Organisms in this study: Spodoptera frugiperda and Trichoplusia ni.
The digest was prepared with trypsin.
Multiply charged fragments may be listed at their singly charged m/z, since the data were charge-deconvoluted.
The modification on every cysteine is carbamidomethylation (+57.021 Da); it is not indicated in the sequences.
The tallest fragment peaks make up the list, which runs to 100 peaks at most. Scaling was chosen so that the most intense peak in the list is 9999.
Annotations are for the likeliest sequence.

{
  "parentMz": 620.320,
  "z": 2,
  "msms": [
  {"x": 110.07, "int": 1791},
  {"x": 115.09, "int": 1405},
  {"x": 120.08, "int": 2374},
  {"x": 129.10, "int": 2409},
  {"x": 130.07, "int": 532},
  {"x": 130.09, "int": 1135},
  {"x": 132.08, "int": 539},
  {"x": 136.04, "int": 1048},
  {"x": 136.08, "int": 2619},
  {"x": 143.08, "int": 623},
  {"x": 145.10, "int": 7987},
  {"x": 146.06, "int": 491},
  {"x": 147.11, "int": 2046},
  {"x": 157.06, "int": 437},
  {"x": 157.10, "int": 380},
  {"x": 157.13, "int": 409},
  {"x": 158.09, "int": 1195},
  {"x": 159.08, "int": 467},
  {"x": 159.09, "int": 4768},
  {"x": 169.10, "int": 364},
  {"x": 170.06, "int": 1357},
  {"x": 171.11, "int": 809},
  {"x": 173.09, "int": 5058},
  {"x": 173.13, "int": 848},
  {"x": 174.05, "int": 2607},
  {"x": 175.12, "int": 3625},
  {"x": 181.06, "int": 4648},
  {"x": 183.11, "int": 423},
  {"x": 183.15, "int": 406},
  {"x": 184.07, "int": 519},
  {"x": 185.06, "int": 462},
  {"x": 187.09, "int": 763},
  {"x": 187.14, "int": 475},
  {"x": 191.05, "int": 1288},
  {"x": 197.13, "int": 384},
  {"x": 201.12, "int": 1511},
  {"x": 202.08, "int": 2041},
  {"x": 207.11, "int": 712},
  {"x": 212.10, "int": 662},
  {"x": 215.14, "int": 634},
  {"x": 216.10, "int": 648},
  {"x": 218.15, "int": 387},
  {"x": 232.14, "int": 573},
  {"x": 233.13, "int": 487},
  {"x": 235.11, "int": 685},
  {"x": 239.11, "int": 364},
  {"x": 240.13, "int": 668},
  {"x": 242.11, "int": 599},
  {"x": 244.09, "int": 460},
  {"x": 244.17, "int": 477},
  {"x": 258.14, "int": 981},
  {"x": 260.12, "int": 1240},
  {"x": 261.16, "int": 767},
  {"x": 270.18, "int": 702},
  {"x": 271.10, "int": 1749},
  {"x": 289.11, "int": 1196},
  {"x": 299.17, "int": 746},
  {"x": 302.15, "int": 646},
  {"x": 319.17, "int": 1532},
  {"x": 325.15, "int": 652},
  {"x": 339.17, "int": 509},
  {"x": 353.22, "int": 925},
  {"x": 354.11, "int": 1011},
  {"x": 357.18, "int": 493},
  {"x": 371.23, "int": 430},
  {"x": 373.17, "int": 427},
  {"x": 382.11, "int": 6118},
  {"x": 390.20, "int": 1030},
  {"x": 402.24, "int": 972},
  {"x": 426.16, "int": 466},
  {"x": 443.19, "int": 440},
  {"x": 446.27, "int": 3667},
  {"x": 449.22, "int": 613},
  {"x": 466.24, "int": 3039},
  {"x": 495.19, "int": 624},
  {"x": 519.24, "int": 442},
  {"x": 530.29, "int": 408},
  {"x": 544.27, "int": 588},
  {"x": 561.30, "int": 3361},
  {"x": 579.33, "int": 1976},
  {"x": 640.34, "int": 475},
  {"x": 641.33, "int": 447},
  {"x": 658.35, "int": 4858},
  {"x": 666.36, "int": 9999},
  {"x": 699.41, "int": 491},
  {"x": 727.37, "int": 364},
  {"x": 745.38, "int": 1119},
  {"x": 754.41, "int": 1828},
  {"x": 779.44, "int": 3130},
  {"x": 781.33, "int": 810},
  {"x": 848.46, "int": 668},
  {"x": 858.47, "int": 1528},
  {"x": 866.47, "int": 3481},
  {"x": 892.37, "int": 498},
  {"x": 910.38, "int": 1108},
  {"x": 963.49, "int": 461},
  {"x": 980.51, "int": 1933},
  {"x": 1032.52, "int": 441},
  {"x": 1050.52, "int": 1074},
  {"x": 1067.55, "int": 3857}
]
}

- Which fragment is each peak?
  y1: 175.12
y2: 232.14
y3: 319.17
y4: 466.24
y5: 579.33
y6: 666.36
y7: 779.44
y8: 866.47
y9: 980.51
y10: 1067.55
b2: 173.09
b3: 260.12
y1-NH3: 158.09
y3-NH3: 302.15
y4-NH3: 449.22
y8-H2O: 848.46
y9-NH3: 963.49
y10-NH3: 1050.52
b3-H2O: 242.11
b5-H2O: 443.19
a2: 145.10
SNS-H2O internal: 271.10
SNS internal: 289.11
imm(F): 120.08

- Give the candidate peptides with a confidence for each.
  TASNSISIFSGR 0.99

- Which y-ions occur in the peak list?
  y1, y2, y3, y4, y5, y6, y7, y8, y9 and y10.

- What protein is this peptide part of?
  Arf-GAP with dual PH domain-containing protein 1 isoform X1 (LOC118272474, A0A9R0ELZ1, Spodoptera frugiperda), residues 404 to 415.

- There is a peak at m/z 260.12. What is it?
  m/z 260.12 corresponds to b3, i.e. the first 3 residues (TAS), charge 1+.